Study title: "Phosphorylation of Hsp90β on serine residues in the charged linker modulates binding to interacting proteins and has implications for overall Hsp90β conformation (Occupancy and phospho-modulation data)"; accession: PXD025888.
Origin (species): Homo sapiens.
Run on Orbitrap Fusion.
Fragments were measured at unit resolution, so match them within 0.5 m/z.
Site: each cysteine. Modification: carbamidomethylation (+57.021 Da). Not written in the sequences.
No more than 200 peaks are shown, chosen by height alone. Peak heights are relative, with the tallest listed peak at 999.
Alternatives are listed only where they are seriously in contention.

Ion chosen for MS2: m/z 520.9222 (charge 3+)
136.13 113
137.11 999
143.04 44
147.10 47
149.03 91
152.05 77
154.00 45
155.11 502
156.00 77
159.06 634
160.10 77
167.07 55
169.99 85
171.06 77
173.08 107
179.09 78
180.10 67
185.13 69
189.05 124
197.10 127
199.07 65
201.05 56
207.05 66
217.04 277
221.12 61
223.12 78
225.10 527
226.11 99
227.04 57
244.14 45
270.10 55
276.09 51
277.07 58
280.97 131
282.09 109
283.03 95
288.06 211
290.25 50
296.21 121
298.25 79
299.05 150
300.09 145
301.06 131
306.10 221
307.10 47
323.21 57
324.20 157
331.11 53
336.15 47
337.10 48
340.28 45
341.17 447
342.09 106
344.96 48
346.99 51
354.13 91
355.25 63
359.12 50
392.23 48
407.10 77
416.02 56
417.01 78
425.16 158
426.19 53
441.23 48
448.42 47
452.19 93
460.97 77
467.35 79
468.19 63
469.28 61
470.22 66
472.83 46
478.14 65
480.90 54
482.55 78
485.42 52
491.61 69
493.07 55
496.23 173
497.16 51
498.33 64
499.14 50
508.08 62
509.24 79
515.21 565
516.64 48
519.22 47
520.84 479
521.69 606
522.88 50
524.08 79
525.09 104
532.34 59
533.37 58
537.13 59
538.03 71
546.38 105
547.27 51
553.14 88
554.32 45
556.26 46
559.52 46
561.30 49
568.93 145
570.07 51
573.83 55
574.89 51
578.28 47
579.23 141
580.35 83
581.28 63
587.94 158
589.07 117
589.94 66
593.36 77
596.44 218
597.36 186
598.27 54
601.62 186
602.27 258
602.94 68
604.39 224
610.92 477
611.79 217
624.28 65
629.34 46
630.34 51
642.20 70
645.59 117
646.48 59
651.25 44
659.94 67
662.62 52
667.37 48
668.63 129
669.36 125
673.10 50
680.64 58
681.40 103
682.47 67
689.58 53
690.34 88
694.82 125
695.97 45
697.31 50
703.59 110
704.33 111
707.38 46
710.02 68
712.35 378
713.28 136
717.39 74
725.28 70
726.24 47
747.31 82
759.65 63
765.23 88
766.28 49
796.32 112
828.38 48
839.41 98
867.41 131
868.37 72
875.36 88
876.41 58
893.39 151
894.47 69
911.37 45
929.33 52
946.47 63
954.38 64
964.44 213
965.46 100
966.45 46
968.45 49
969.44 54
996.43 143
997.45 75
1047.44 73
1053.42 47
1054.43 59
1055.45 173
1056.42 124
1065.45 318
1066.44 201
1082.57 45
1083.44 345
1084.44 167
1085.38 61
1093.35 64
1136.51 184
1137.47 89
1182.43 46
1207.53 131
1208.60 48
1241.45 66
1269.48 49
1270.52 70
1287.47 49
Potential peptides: {"HSEAATAQR(+10.01)EEWK(+8.01)": "firm, 99%"}
Modified residues: a heavy SILAC label on R9 and a heavy SILAC label on K13 | Molecular formula: C53[13C]12H99N15[15N]6O23 | Cleavages seen: 11 of 12 | From protein: Heterogeneous nuclear ribonucleoprotein D0 (HNRNPD, Q14103) | Neutral mass: 1559.745 Da
Matched peaks: y1-H2O 137.11, W immonium 159.06, p-H2O^3+ 515.21, b2 225.10, y1 155.11, b11^2+ 610.92, y2 341.17, y12^2+ 712.35, y8 1065.45, y10^2+ 604.39, y7 964.44, y8 M+1 1066.44, y9 1136.51, b5 496.23, b4 425.16, y2-NH3 324.20, y6 893.39, b6^2+ 299.05, y9^2+ 568.93, b6-H2O 579.23, y10 1207.53, a2 197.10, b12-H2O^2+ 694.82, b8 796.32, b10^2+ 546.38, y7 M+1 965.46, y3-H2O 452.19, b3 354.13, y9 M+1 1137.47, y5 765.23, y6 M+1 894.47, y3 470.22, b4 M+1 426.19, b5 M+1 497.16, y5 M+1 766.28, y10 M+1 1208.60, b3-H2O 336.15